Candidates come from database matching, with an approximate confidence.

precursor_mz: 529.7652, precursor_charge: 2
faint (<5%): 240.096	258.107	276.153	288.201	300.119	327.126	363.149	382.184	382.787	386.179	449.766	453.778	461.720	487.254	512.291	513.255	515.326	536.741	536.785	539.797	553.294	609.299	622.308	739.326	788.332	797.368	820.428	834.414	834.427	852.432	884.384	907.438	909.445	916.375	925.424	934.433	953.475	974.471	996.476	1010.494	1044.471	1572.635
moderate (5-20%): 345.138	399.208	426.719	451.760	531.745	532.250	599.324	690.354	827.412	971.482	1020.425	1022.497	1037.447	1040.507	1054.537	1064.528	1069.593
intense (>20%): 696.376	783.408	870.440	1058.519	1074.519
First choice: STSSPSLHSR
Conf.: almost certain
Modifications: none; Molecular formula: C42H71N15O17; Monoisotopic mass: 1057.5152 Da; Precursor mass error: +0.6 ppm; Protein: Anaphase-promoting complex subunit 1 (Anapc1, P53995); Residues whose order the peaks leave open: S9-R10
Identified fragments:
* 696.38 = y6
* 1058.52 = p
* 870.44 = y8
* 783.41 = y7
* 599.32 = y5
* 399.21 = y3
* 345.14 = b4-H2O
* 426.72 = y8-H2O++
* 971.48 = y9
* 797.37 = b8
* 258.11 = b3-H2O
* 512.29 = y4
* 852.43 = y8-H2O
* 953.48 = y9-H2O
* 382.18 = y3-NH3
* 363.15 = b4

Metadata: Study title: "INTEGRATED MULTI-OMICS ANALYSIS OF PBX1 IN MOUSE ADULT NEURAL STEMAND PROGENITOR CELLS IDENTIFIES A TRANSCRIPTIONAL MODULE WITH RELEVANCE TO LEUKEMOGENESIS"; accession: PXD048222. The origin of the sample is Mus musculus. Digestion protease: trypsin. Which instrument? timsTOF Pro 2. Fragments with a clear isotope pattern were recalculated as singly charged ions.